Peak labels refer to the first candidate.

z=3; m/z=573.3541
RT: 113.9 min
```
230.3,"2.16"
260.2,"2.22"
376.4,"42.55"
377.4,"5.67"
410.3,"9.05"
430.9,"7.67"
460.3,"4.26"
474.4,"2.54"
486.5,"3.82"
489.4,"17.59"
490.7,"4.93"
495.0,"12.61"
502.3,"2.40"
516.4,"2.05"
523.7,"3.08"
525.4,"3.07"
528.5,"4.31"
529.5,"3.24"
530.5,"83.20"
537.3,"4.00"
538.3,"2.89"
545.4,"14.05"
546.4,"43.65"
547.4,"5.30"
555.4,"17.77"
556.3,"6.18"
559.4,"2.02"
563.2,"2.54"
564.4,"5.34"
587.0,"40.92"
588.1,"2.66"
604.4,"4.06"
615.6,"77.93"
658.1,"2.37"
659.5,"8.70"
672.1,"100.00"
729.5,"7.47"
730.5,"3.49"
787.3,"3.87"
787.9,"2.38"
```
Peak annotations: 376.4 = y1 +K(+229.16), 489.4 = y2 +I, 546.4 = y3 +G, 659.5 = y4 +L, 545.4 = b3 +(+229.16)-FAP, 729.5 = b5 +AI, 430.9 = b6²⁺ +M, 495.0 = b7²⁺ +Q, 530.5 = b8²⁺ +A, 587.0 = b9²⁺ +L, 615.6 = b10²⁺ +G, 672.1 = b11²⁺ +I, 547.4 = y3 iso1
Possible sequences:
#1 (+229.16)-FAPAIMQALGIK(+229.16), 99%
Monoisotopic mass: 1717.0366 Da
Precursor error: +2.2 ppm
Matched intensity: 80%
Bonds covered: 8 of 11
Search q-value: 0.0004
Source protein: Threonine synthase-like 1 (Thnsl1, Q8BH55)
Position in protein: 671-682
Organism: Mus musculus
Residues the ladder does not order: F1-P3, A4-I5

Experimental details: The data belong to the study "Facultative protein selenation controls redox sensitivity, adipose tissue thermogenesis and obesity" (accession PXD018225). Species sampled: Mus musculus. The protease used was trypsin. How were the spectra acquired? On LTQ Orbitrap Velos, using CID. MS2 resolution: low (0.5 m/z tolerance).